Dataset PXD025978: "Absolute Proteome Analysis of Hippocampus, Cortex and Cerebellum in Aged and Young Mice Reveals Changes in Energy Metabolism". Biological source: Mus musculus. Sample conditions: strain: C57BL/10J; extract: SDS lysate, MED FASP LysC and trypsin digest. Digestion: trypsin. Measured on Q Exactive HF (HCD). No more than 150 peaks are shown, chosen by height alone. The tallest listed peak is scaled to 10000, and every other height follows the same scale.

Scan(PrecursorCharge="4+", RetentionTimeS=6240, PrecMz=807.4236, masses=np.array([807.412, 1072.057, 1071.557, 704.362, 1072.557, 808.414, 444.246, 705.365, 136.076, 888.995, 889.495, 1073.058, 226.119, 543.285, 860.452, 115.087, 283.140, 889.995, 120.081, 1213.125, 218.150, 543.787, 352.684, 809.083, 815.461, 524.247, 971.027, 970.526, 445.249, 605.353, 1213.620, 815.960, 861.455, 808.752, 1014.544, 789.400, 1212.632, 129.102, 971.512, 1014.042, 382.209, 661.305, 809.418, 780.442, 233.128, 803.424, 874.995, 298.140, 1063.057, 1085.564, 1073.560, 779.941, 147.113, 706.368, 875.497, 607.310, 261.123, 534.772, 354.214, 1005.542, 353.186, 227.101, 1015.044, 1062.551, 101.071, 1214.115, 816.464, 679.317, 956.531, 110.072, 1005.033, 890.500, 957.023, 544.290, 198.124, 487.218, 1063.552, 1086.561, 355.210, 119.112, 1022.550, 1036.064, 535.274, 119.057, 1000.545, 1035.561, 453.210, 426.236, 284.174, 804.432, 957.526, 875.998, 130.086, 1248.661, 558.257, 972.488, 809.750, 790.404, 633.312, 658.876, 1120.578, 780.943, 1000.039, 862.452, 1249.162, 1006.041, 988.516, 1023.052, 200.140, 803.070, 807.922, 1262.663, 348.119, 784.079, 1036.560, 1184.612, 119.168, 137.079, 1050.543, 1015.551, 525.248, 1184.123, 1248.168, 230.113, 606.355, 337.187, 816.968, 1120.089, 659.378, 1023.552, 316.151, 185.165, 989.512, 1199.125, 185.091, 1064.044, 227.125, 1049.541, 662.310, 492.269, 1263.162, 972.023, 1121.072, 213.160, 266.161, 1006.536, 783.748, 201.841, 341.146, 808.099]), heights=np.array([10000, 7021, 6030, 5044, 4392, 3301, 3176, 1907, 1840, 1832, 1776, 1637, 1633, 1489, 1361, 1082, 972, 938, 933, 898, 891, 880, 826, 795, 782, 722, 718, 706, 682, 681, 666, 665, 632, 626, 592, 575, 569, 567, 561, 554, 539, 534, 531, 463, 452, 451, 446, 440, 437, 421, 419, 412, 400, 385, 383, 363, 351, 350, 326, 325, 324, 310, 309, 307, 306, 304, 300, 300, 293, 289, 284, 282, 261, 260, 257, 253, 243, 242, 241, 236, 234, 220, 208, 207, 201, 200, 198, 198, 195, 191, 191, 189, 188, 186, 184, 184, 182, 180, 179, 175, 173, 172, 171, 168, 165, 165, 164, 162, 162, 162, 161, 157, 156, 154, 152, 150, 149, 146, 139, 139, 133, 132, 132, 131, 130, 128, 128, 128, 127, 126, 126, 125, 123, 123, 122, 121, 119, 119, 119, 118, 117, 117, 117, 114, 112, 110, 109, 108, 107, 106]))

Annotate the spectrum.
{"101.071": "Imm-Q", "120.081": "Imm-F", "129.102": "y1-H2O+", "130.086": "y1-NH3+", "136.076": "Imm-Y", "137.079": "Imm-Y isotope", "147.113": "y1+", "185.165": "a2+", "198.124": "int(PQ-CO)", "200.140": "y2-H2O+", "213.160": "b2+", "218.150": "y2+", "226.119": "int(PQ)", "227.101": "int(PE)", "233.128": "int(PY-CO)", "261.123": "int(PY)", "283.140": "int(PQG)", "298.140": "int(PEA)", "341.146": "int(DPQ)", "352.684": "y6++", "353.186": "y6++ isotope", "382.209": "int(PQGV)", "426.236": "y4-H2O+", "444.246": "y4+", "445.249": "y4+ isotope", "487.218": "int(PYPE)", "534.772": "y10-NH3++", "535.274": "y10-NH3++ isotope", "543.285": "y10++", "543.787": "y10++ isotope", "544.290": "y10++ 2nd isotope", "558.257": "int(PYPEA)", "607.310": "y5+", "658.876": "b11++", "659.378": "b11++ isotope", "704.362": "y6+", "705.365": "y6+ isotope", "706.368": "y6+ 2nd isotope", "779.941": "b13++", "780.442": "b13++ isotope", "780.943": "b13++ 2nd isotope", "803.424": "y7+", "804.432": "y7+ isotope", "815.461": "b14++", "815.960": "b14++ isotope", "816.464": "b14++ 2nd isotope", "816.968": "b14++ 3rd isotope", "860.452": "y8+", "861.455": "y8+ isotope", "862.452": "y8+ 2nd isotope", "888.995": "b15++", "889.495": "b15++ isotope", "889.995": "b15++ 2nd isotope", "890.500": "b15++ 3rd isotope", "970.526": "b16++", "971.027": "b16++ isotope", "988.516": "y9+", "989.512": "y9+ isotope", "1005.033": "b17-H2O++", "1005.542": "b17-H2O++ isotope", "1006.041": "b17-H2O++ 2nd isotope", "1006.536": "b17-H2O++ 3rd isotope", "1014.042": "b17++", "1014.544": "b17++ isotope", "1015.044": "b17++ 2nd isotope", "1015.551": "b17++ 3rd isotope", "1062.551": "b18-H2O++", "1063.057": "b18-H2O++ isotope", "1063.552": "b18-H2O++ 2nd isotope", "1064.044": "b18-H2O++ 3rd isotope", "1071.557": "b18++", "1072.057": "b18++ isotope", "1072.557": "b18++ 2nd isotope", "1073.058": "b18++ 3rd isotope", "1085.564": "y10+", "1086.561": "y10+ isotope", "1120.089": "b19++", "1184.123": "b20++", "1212.632": "b21++", "1213.125": "b21++ isotope", "1213.620": "b21++ 2nd isotope", "1214.115": "b21++ 3rd isotope"}

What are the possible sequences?
VLTFLRRGPFELEAFYSDPQGVPYPEAK (99%)

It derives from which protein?
Heat shock protein 105 kDa (Hsph1, Q61699), residues 431 to 458.

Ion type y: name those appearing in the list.
y1, y2, y4, y5, y6, y7, y8, y9 and y10.